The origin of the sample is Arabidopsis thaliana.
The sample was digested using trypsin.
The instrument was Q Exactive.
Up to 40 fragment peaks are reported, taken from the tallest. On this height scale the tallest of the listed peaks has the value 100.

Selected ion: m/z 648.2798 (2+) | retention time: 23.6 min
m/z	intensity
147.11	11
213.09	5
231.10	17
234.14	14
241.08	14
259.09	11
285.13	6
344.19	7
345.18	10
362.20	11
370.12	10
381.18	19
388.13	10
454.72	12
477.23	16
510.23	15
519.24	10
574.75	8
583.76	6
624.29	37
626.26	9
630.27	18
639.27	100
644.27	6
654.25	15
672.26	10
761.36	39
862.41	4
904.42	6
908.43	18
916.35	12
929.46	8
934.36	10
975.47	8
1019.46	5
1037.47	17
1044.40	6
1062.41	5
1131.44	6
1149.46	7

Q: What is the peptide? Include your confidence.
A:
1. EEEFHFDQSK | 99%

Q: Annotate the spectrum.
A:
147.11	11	y1
213.09	5	n/a
231.10	17	a2
234.14	14	y2
241.08	14	b2-H2O
259.09	11	b2
285.13	6	int(FH)
344.19	7	y3-H2O
345.18	10	y3-NH3
362.20	11	y3
370.12	10	b3-H2O
381.18	19	y6++
388.13	10	b3
454.72	12	y7++
477.23	16	y4
510.23	15	y8-H2O++
519.24	10	y8++
574.75	8	y9-H2O++
583.76	6	y9++
624.29	37	y5
626.26	9	n/a
630.27	18	n/a
639.27	100	p-H2O++
644.27	6	a5
654.25	15	b5-H2O
672.26	10	b5
761.36	39	y6
862.41	4	n/a
904.42	6	n/a
908.43	18	y7
916.35	12	b7-H2O
929.46	8	n/a
934.36	10	b7
975.47	8	n/a
1019.46	5	y8-H2O
1037.47	17	y8
1044.40	6	b8-H2O
1062.41	5	b8
1131.44	6	b9-H2O
1149.46	7	b9

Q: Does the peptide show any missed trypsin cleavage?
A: Count: 0.